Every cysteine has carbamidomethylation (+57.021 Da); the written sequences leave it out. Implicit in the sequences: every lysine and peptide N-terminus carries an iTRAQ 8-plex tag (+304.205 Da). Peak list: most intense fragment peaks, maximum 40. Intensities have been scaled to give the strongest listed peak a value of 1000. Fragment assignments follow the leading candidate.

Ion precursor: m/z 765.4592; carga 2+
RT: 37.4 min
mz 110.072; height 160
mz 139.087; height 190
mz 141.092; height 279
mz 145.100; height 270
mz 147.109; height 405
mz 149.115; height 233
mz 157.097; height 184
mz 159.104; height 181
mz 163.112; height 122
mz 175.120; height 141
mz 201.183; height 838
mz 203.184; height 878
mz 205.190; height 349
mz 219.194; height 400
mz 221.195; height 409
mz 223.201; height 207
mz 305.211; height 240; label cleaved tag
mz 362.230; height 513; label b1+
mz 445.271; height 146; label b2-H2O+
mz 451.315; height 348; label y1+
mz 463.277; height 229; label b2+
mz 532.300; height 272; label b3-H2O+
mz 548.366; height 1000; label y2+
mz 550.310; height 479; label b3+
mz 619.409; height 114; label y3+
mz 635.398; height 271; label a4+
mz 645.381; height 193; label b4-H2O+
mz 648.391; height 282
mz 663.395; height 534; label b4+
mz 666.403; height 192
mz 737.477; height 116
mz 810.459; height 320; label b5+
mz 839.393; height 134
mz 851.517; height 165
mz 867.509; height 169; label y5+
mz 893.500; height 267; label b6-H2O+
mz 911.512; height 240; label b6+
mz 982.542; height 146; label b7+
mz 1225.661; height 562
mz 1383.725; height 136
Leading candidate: GTSIFTAPK
Confidence: near certain, 99%
Alternatives: none in contention
Modified residues: only the fixed ones
Monoisotopic mass: 1528.9075 Da
Share of listed intensity explained: 45%
Cleavages seen: 8 of 8
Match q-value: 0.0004
Order not shown by the fragments: none

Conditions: This one is from Capra hircus. Experimental condition: strain: Anhui white goat; material: ovary; itraq mix: prepubertal and pubertal ovaries. Digestion enzyme: trypsin. MS/MS acquired on Q Exactive HF.